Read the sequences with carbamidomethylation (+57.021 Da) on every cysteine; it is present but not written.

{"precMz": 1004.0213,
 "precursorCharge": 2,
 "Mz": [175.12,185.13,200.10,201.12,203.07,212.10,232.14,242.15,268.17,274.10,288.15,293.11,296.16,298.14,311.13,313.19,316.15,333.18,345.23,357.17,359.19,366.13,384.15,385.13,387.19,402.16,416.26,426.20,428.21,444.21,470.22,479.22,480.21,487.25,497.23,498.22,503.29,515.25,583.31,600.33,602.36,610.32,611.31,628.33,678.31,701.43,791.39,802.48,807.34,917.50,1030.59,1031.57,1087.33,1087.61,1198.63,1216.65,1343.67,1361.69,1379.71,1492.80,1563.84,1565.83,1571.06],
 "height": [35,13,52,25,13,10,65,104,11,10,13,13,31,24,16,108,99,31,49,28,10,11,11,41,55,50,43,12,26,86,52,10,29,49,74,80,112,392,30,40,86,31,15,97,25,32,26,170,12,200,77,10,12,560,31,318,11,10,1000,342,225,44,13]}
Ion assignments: 175.12: y1; 185.13: internal-AI; 200.10: internal-QA; 201.12: internal-TV; 203.07: b2; 232.14: y2; 242.15: internal-IQ; 288.15: a3; 293.11: internal-YE; 298.14: b3-H2O; 313.19: internal-IQA; 316.15: b3; 345.23: y3; 357.17: internal-DIQ; 387.19: internal-GIDT; 416.26: y4; 426.20: b4-H2O; 428.21: internal-DIQA; 444.21: b4; 487.25: a5; 497.23: b5-H2O; 498.22: b5-NH3; 503.29: y5; 515.25: b5; 600.33: a6; 602.36: y6; 610.32: b6-H2O; 611.31: b6-NH3; 628.33: b6; 701.43: y7; 791.39: b7; 802.48: y8; 917.50: y9; 1030.59: y10; 1087.61: y11; 1216.65: y12; 1379.71: y13; 1492.80: y14; 1563.84: y15
Possible peptides:
1) SDIQAIYEGIDTVVSALGR, confident, 99%
Modified residues: none; Formula: C87H143N23O31; Calculated monoisotopic mass: 2006.0320 Da; Precursor mass error: -2.0 ppm; Intensity explained: 90%; Bonds covered: 17 of 18; Order not shown by the fragments: S1-D2

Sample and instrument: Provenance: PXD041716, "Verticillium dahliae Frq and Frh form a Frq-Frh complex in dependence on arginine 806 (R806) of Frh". The biological source of the sample is Verticillium dahliae JR2. Sample conditions: strain: JR2; material: mycelium; medium: simulated xylem medium; time: 2 days; extract: GFP pull-down eluate. The digest was prepared with trypsin. Instrument: Q Exactive HF. Multiply charged fragments may be listed at their singly charged m/z, since the data were charge-deconvoluted.